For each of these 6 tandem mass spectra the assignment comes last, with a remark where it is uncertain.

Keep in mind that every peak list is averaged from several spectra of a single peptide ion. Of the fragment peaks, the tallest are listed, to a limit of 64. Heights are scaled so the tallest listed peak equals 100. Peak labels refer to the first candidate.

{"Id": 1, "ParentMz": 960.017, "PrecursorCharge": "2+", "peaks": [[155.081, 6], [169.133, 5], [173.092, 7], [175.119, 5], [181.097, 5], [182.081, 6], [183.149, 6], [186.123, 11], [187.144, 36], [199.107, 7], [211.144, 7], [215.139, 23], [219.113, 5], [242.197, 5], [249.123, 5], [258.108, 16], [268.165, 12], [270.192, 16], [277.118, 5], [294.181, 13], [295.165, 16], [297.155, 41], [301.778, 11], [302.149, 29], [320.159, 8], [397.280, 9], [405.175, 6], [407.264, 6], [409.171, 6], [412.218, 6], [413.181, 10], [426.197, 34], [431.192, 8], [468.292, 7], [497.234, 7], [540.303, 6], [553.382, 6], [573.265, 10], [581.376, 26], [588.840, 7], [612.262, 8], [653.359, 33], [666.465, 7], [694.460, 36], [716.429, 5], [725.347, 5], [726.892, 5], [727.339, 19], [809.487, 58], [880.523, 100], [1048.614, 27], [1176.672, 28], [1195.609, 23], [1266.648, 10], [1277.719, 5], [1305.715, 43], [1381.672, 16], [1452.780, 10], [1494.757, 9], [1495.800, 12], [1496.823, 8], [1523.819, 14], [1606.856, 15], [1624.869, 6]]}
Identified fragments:
- y1, 182.081
- y2, 295.165
- b2, 270.192
- b4, 468.292
- b5, 581.376
- b6, 694.460
- b7, 809.487
- b8, 880.523
- b10, 1048.614
- b11, 1176.672
- b11++, 588.840
- b12, 1305.715
- b12++, 653.359
- b13, 1452.780
- b13++, 726.892
- b14, 1523.819
- b15, 1624.869
- y6-H2O, 725.347
- b15-H2O, 1606.856
- a2, 242.197
- a5, 553.382
- a6, 666.465
- a12, 1277.719
- internal AT-H2O, 155.081
- internal AT, 173.092
- internal PT-H2O, 181.097
- internal LP-CO, 183.149
- internal TI-CO, 187.144
- internal PT, 199.107
- internal LP, 211.144
- internal TI, 215.139
- internal FA, 219.113
- internal EF-CO, 249.123
- internal QE, 258.108
- internal EF, 277.118
- internal PAQ, 297.155
- internal FAT-H2O, 302.149
- internal FAT, 320.159
- internal QEF, 405.175
- internal PAQE, 426.197
- internal PTIID, 540.303
- internal PAQEF, 573.265
Match: RLPTIIDAPAQEFATIY
Confidence in the match: 0.99

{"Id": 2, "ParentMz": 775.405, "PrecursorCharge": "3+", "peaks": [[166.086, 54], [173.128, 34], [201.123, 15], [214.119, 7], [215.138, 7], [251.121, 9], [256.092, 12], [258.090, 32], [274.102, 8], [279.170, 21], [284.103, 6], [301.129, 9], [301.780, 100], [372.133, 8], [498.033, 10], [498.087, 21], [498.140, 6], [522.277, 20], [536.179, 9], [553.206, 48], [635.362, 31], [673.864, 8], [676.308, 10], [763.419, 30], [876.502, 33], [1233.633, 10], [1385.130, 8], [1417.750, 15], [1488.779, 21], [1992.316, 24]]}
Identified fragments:
- y1, 166.086
- y2, 279.170
- b4, 522.277
- b5, 635.362
- b6, 763.419
- b7, 876.502
- b11, 1233.633
- b12++, 673.864
- b13, 1417.750
- b14, 1488.779
- internal GES-H2O, 256.092
- internal GES, 274.102
Match: RHDIIQLGGENLAAGLNGESLF
Confidence in the match: 0.90

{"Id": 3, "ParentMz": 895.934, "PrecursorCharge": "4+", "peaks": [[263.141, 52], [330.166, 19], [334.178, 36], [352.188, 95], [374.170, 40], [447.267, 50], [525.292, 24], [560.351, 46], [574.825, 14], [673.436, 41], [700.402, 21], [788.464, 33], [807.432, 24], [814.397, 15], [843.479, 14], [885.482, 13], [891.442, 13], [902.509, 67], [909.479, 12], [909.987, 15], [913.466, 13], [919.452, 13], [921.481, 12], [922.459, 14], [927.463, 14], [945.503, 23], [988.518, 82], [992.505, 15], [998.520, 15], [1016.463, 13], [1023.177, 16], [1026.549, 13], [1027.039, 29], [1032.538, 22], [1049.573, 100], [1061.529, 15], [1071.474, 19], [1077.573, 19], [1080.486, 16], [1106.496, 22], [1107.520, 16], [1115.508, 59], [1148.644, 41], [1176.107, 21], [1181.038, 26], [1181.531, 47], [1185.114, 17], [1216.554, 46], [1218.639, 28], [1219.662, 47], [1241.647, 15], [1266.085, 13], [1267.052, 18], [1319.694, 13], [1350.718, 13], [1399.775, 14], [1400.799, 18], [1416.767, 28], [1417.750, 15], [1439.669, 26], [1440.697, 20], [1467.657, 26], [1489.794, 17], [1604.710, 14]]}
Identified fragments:
- y4, 447.267
- y5, 560.351
- y6, 673.436
- y7, 788.464
- y8, 902.509
- y9, 1049.573
- y9++, 525.292
- y10, 1148.644
- y10++, 574.825
- y12, 1350.718
- y19++, 988.518
- b3, 330.166
- b21++, 1080.486
- b23++, 1181.531
- y8-NH3, 885.482
- y9-NH3, 1032.538
- b21-H2O++, 1071.474
Match: SLEAN[+0.9840]N[+0.9840]GHDGTWIAHPGLADTAMAVFNDILGSRK
Confidence in the match: 0.90

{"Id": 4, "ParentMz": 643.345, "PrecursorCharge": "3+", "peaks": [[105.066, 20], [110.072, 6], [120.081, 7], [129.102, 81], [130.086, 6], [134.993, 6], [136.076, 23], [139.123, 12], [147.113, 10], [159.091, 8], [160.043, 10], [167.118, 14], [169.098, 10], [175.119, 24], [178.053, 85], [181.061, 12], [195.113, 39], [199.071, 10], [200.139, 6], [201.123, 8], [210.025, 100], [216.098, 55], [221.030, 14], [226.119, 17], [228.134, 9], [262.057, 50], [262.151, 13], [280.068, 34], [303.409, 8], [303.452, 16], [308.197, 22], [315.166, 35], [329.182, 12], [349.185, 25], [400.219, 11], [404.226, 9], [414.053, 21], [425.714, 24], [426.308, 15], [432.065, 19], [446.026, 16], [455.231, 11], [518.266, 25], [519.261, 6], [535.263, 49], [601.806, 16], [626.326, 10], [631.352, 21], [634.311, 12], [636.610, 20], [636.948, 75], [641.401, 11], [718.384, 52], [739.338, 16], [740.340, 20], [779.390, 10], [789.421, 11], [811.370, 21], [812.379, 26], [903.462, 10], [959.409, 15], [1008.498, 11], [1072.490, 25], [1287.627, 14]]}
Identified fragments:
- y1, 175.119
- y3, 404.226
- y4, 518.266
- y5, 631.352
- y6, 718.384
- y7, 789.421
- y8, 903.462
- y12, 1287.627
- b2, 216.098
- b3, 329.182
- b4, 400.219
- b6, 641.401
- b2-NH3, 199.071
- y4 isotope, 519.261
Match: SQLAKLPATDNASLNTQR
Confidence in the match: 0.99

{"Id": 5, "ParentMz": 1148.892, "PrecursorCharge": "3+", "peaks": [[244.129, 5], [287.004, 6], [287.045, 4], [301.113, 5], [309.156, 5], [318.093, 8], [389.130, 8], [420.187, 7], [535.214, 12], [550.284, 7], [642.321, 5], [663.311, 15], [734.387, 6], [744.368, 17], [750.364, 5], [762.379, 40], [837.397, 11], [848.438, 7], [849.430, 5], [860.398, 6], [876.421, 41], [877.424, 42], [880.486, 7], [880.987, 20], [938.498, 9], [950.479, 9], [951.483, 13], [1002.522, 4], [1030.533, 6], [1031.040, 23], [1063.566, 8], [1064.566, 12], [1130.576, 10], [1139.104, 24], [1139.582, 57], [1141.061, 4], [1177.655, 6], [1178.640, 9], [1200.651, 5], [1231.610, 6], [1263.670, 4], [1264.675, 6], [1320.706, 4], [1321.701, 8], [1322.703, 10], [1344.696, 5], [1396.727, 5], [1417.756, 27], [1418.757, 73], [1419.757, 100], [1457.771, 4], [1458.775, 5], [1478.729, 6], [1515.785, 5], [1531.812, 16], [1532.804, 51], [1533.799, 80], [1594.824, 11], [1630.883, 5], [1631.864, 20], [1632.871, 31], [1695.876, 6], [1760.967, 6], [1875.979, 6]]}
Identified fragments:
- y12, 1396.727
- y14, 1594.824
- y15, 1695.876
- y15++, 848.438
- y23++, 1263.670
- b3, 318.093
- b4, 389.130
Match: SDDAVGGN[+0.9840]AMAVASLEFITPTPFISDKYANSVR
Confidence in the match: 0.60

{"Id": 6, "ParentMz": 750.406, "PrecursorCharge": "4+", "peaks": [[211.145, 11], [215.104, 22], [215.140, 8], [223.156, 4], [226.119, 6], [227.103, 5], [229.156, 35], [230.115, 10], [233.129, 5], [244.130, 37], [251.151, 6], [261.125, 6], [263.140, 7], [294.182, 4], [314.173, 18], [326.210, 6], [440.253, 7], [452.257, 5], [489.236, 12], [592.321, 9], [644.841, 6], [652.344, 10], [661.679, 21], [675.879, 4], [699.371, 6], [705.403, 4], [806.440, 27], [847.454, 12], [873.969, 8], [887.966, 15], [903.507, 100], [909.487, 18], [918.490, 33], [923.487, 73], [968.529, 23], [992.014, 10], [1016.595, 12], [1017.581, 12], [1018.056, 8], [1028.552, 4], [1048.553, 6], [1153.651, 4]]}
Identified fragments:
- y5, 592.321
- y6, 705.403
- y8, 903.507
- y8++, 452.257
- y9, 1016.595
- y10, 1153.651
- b12++, 675.879
- b15++, 887.966
- b16++, 923.487
- b17++, 992.014
- b17+++, 661.679
- b18++, 1048.553
- b18+++, 699.371
- internal LP, 211.145
- internal TI, 215.140
- internal HL-CO, 223.156
- internal HL, 251.151
- internal AEL, 314.173
Match: RVAELNPDRLSVFNYAHLPTIFAAQR
Confidence in the match: 0.90

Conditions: Sampled organism(s): Escherichia coli. The data were collected using HCD fragmentation.